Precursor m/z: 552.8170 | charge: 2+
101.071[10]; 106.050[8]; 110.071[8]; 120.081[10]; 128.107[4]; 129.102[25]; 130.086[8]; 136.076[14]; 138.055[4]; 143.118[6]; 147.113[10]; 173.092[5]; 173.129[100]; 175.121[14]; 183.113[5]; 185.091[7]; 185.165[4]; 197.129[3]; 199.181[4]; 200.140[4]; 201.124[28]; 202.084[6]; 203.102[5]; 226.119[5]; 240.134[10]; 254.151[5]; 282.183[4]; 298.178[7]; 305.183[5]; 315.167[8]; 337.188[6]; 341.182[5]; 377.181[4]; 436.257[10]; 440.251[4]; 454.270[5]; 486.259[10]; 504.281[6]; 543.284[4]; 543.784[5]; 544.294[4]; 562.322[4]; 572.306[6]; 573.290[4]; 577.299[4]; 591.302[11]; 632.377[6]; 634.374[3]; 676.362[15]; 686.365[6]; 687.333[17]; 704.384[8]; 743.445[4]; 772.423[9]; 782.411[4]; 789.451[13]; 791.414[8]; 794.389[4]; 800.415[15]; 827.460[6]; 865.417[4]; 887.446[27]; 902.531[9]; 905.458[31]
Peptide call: TTLINSAVTGK
Reliability: confident, 99%
Alternatives: none
Modifications: none
Elemental formula: C47H85N13O17
Calculated monoisotopic mass: 1103.6186 Da
Mass error: +0.7 ppm
Cleavages seen: 6 of 10
Protein: Type I restriction modification DNA specificity domain-containing protein (VC_1768, Q9KR75)
Protein positions: 445-455
Taxon: Vibrio cholerae
Observed mass: 1103.619 Da
Residues whose order the peaks leave open: S6-V8, T9-G10
Fragment ions: 147.11 y(1); 305.18 y(3); 562.32 y(6); 676.36 y(7); 789.45 y(8); 902.53 y(9); 203.10 b(2); 129.10 y(1)-H2O; 130.09 y(1)-NH3; 772.42 y(8)-NH3; 185.09 b(2)-H2O; 298.18 b(3)-H2O

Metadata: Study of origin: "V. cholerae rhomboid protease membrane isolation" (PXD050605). The sample was prepared from Vibrio cholerae O1 biovar El Tor str. N16961. Conditions of this sample: strain: N16961; material: membrane fraction; fraction: gel band 10. Protease for the digest: trypsin. Instrument | Orbitrap Fusion Lumos.